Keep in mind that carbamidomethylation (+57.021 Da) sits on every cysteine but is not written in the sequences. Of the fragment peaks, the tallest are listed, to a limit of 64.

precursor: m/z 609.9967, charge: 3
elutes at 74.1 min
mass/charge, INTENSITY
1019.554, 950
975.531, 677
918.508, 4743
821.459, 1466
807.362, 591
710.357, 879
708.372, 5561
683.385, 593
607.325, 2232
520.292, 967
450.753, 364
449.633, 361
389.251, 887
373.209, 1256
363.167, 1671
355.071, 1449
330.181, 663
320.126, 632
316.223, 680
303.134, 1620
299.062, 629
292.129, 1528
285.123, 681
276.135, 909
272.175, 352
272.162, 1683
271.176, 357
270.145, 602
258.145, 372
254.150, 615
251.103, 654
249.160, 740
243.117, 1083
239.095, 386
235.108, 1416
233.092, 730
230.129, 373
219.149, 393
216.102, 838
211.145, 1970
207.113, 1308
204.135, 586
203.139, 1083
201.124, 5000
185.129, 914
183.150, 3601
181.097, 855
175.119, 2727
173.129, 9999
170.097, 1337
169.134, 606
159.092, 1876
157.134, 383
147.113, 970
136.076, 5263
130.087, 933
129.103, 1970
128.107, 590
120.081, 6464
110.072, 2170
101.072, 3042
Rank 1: SLAYQFVTPLTSMTIR (prob. 0.99)
PTMs: none
Formula: C83H134N20O24S
Backbone bonds with an ion: 11 of 15
Protein: Inter-alpha-trypsin inhibitor heavy chain H1 (ITIH1, A0A9L0S1S1)
Position in protein: 596-611
Species: Equus caballus
Termini: one end was not made by the enzyme
Order not fixed by the main ion series: S1-L2, Y4-F6, T14-I15
Matched peaks:
mz,ion
101.072,immonium Q
120.081,immonium F
136.076,immonium Y
157.134,LA-CO internal
173.129,a2
175.119,y1
183.150,PL-CO internal
185.129,LA internal
201.124,b2
207.113,AY-CO internal
211.145,PL internal
235.108,AY internal
254.150,b3-H2O
271.176,y2-NH3
272.162,b3
276.135,QF internal
292.129,YQ internal
320.126,TSM internal
363.167,AYQ internal
389.251,y3
450.753,y8-H2O^2+
520.292,y4
607.325,y5
708.372,y6
710.357,b6
821.459,y7
918.508,y8
1019.554,y9

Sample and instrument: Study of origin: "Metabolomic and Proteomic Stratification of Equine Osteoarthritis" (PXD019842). Organism of origin: Equus caballus. Experimental condition: material: synovial fluid; extract: ProteoMiner depleted. Digested with trypsin. Recorded on Q Exactive.